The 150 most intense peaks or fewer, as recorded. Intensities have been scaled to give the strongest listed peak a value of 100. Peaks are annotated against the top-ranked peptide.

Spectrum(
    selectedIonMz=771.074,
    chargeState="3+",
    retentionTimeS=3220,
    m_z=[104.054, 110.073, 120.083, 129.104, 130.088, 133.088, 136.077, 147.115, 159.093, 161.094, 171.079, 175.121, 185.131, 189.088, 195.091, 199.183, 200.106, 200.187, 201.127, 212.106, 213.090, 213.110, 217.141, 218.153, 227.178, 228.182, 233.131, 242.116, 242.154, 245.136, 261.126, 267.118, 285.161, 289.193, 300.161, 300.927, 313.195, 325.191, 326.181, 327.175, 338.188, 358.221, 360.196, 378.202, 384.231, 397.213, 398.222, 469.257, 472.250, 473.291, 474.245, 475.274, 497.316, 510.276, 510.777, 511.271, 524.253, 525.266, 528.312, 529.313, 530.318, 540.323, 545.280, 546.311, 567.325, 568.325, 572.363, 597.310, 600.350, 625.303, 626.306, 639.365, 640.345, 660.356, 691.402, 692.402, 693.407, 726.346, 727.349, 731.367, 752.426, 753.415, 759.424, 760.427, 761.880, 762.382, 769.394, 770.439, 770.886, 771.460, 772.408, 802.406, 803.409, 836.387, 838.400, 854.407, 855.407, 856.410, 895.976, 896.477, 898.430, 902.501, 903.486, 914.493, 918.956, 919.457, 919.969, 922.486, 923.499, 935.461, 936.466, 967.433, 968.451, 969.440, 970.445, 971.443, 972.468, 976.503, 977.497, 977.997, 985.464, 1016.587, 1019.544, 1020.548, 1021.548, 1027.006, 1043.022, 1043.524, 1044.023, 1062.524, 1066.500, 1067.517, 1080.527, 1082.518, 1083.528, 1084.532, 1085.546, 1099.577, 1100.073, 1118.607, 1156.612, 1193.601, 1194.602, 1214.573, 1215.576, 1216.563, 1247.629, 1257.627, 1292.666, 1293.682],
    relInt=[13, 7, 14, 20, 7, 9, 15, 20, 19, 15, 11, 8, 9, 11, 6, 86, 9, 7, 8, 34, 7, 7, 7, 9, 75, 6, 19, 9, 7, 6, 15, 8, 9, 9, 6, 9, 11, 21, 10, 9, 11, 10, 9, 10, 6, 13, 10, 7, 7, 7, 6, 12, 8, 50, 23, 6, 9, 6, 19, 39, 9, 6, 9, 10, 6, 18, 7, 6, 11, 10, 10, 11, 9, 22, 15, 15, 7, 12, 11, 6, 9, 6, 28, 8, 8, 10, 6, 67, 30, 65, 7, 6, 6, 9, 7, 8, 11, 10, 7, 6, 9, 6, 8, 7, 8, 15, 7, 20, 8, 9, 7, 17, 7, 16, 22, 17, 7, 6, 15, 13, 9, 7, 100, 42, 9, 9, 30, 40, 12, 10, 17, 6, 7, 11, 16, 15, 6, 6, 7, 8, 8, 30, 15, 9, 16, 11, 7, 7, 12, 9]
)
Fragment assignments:
147.115	y1
218.153	y2
289.193	y3
475.274	y4
546.311	y5
660.356	y6
759.424	y7
922.486	y8
1019.544	y9
510.276	y9++
1118.607	y10
895.976	y16++
977.497	y17++
1043.022	y18++
1099.577	y19++
227.178	b2
358.221	b3
1193.601	b10
597.310	b10++
1292.666	b11
129.104	y1-H2O
130.088	y1-NH3
201.127	y2-NH3
199.183	a2
217.141	internal-LM-CO
233.131	internal-PY-CO
245.136	internal-LM
261.126	internal-PY
285.161	internal-VNA
360.196	internal-VPY
545.280	internal-PYVNA
104.054	imm M
136.077	imm Y
159.093	imm W
200.187	a2 13C
228.182	b2 13C
510.777	y9++ 13C
760.427	y7 13C
896.477	y16++ 13C
977.997	y17++ 13C
1020.548	y9 13C
1021.548	y9 13C2
1043.524	y18++ 13C
1044.023	y18++ 13C2
1100.073	y19++ 13C
1194.602	b10 13C
Proposed peptides:
1) ILMYNSVDKEVPYVNAWAAK, probability 99%
Modifications: none; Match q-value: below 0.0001; Precursor neutral mass: 2310.200 Da

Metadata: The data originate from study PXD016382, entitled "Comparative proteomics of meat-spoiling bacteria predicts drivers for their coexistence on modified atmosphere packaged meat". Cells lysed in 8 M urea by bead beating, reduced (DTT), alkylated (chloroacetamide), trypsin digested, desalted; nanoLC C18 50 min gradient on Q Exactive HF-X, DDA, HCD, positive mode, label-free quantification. Sample conditions: material: bacterial cells; medium: meat simulation medium; time: exponential growth phase. The peptides come from proteins digested with trypsin. Fragmentation was carried out by HCD, with Q Exactive HF-X as the instrument.